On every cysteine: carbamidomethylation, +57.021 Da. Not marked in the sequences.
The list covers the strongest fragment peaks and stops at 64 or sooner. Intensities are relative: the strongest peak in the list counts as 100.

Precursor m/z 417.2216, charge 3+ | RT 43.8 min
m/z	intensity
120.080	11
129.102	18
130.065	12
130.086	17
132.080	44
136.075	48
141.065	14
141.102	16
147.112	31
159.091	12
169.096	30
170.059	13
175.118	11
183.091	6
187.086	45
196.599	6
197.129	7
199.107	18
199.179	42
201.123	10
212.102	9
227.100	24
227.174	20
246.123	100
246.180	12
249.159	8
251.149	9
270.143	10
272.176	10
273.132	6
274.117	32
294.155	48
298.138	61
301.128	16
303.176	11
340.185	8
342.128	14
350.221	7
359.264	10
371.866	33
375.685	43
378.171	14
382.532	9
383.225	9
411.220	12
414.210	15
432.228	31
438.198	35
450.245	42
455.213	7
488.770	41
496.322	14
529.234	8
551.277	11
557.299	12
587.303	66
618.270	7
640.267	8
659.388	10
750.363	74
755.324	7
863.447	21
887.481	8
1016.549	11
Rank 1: SWLLYHFQR
Chance of being right: 0.99
Not ruled out: none close
Mass error: +2.1 ppm | Intensity explained: 51% | Bonds covered: 7 of 8 | Protein match: Splicing factor 3B subunit 3 (teg-4, O44985) | Taxon: Caenorhabditis elegans | Measured neutral mass: 1248.643 Da | Order not shown by the fragments: S1-W2
What each peak is: 120.080 imm. F, 136.075 imm. Y, 159.091 imm. W, 175.118 y1, 199.179 internal LL-CO, 227.174 internal LL, 246.123 a2, 273.132 internal YH-CO, 274.117 b2, 294.155 y4^2+, 301.128 internal YH, 303.176 y2, 375.685 y5^2+, 411.220 prec-H2O^3+, 414.210 internal LYH, 432.228 y6^2+, 450.245 y3, 488.770 y7^2+, 587.303 y4, 750.363 y5, 863.447 y6

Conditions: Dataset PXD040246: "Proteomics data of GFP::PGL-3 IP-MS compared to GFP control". Biological source: Caenorhabditis elegans. Recorded for this sample: material: embryos; treatment: heat stress (26 °C); extract: GFP-Trap immunoprecipitation. Enzyme: trypsin. The mass spectrometer used was Orbitrap Exploris 480, with HCD as the fragmentation method.